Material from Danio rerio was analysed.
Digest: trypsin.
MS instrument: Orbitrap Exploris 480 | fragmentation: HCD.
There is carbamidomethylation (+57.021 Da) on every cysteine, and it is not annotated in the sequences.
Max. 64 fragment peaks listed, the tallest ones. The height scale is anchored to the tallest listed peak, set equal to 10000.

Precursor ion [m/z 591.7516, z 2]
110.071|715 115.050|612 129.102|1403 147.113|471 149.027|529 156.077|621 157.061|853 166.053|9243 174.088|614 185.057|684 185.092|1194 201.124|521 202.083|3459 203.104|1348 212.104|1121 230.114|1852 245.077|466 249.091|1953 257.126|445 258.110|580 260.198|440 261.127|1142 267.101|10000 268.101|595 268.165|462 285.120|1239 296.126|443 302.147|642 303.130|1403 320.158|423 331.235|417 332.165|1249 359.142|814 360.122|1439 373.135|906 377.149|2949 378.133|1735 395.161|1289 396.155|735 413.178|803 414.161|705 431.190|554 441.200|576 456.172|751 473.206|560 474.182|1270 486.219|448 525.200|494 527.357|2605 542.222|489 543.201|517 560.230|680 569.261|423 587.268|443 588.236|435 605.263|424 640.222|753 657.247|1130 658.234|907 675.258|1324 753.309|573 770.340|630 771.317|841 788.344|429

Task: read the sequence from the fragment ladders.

Precursor m/z = 591.7516, charge = 2+, neutral mass = 1181.489 Da.

y series | from C-terminus | start H2O + H+ (19.018):
y1 166.053: +147.035 = M(+15.99)
y2 267.101: +101.048 = T
y3 395.161: +128.060 = Q
Going from the last y ion to the whole peptide (MH+): 787.33 = a gap that this step does not resolve

b series, reading in from the N-terminus, initial value a proton (1.007):
b2 202.083: +201.076 = a gap that could be N + S
b3 303.130: +101.047 = T
b4 431.190: +128.060 = Q
b5 560.230: +129.040 = E
b6 675.258: +115.028 = D
b7 788.344: +113.086 = L/I
From the last b ion to the whole peptide (MH+, less water): 376.14 = a gap that this step does not resolve

The steps fix [201.076 Da]TQEDLQTM[Oxidation], where a mass stands for residues that they leave open. Read L as L or I.

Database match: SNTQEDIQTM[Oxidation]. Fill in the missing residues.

SN accounts for the 201.076 gap (calc. 201.075).
Peptide mass: 1181.487 Da (calculated).

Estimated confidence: secure
Fragment assignments: y1 at 166.053, a2 at 174.088, b2-NH3 at 185.057, b2 at 202.083, y2-CH4SO at 203.104, int. TQ-H2O at 212.104, int. TQ at 230.114, int. ED at 245.077, y2-H2O at 249.091, int. QE at 258.110, y2 at 267.101, b3-H2O at 285.120, b3 at 303.130, int. QED at 373.135, y3-H2O at 377.149, y3-NH3 at 378.133, y3 at 395.161, b4-H2O at 413.178, b4-NH3 at 414.161, b4 at 431.190, int. TQED at 474.182, int. QEDI at 486.219, b5-H2O at 542.222, b5-NH3 at 543.201, b5 at 560.230, y5-H2O at 605.263, b6-H2O at 657.247, b6-NH3 at 658.234, b6 at 675.258, b7-H2O at 770.340, b7-NH3 at 771.317, b7 at 788.344